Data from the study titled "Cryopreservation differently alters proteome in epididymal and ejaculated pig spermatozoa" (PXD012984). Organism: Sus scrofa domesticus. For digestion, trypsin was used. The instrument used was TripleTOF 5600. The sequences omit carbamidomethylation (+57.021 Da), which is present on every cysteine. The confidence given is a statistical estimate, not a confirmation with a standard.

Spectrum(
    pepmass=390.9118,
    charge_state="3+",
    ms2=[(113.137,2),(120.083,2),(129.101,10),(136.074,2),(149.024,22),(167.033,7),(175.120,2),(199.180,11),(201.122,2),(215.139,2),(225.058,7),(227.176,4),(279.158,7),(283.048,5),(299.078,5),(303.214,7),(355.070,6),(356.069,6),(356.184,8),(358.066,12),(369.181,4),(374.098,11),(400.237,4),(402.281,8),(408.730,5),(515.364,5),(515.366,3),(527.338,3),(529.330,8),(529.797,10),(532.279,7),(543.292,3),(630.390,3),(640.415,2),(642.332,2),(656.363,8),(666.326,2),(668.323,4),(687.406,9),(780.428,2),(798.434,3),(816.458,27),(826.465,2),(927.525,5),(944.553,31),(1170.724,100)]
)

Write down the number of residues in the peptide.
10 residues in total.

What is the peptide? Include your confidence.
LIKEGDIVKR
Confidence: 0.99
Lower-ranked matches: none close

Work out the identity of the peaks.
175.120 (y1+), 199.180 (a2+), 227.176 (b2+), 303.214 (y2+), 402.281 (y3+), 408.730 (y7++), 515.366 (y4+), 529.330 (y9++), 630.390 (y5+), 656.363 (b6+), 687.406 (y6+), 798.434 (y7-H2O+), 816.458 (y7+), 927.525 (y8-NH3+), 944.553 (y8+), 1170.724 (prec+)

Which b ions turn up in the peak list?
b2 and b6.

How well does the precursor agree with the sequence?
Calculated m/z 390.9117 implies an error of +0.3 ppm.

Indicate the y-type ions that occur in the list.
y1, y2, y3, y4, y5, y6, y7, y8 and y9.

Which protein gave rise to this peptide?
ATP synthase F(1) complex subunit alpha, mitochondrial (ATP5F1A, P80021), residues 124 to 133; number of other genes with the same peptide: 6.